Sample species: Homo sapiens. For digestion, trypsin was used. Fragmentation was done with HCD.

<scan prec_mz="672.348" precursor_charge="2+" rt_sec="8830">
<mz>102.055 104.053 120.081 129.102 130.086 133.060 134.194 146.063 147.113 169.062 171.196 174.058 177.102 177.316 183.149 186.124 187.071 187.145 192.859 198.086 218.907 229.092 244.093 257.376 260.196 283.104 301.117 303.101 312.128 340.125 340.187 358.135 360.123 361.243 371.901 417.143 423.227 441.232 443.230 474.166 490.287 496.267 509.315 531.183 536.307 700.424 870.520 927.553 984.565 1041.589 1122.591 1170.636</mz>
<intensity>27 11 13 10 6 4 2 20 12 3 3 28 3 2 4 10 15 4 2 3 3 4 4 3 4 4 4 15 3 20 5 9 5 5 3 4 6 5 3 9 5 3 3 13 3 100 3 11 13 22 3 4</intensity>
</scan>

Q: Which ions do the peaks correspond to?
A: 147.113 (y1+); 260.196 (y2+); 361.243 (y3+); 490.287 (y4+); 700.424 (y6+); 870.520 (y8+); 927.553 (y9+); 984.565 (y10+); 1041.589 (y11+); 1170.636 (y12+); 174.058 (b1+); 303.101 (b2+); 360.123 (b3+); 417.143 (b4+); 474.166 (b5+); 531.183 (b6+); 129.102 (y1-H2O+); 130.086 (y1-NH3+); 146.063 (a1+); 169.062 (int. EG-H2O); 187.071 (int. EG); 229.092 (int. GGGG); 244.093 (int. EGG); 301.117 (int. EGGG); 340.187 (int. PLE); 441.232 (int. PLET); 102.055 (immonium E); 104.053 (immonium M)

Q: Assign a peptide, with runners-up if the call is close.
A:
- [Acetyl]-MEGGGGIPLETLK (very strong)

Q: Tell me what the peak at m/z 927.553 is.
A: The peak at m/z 927.553 is the ion y9+, which here means the last 9 residues (GGIPLETLK), charge 1+.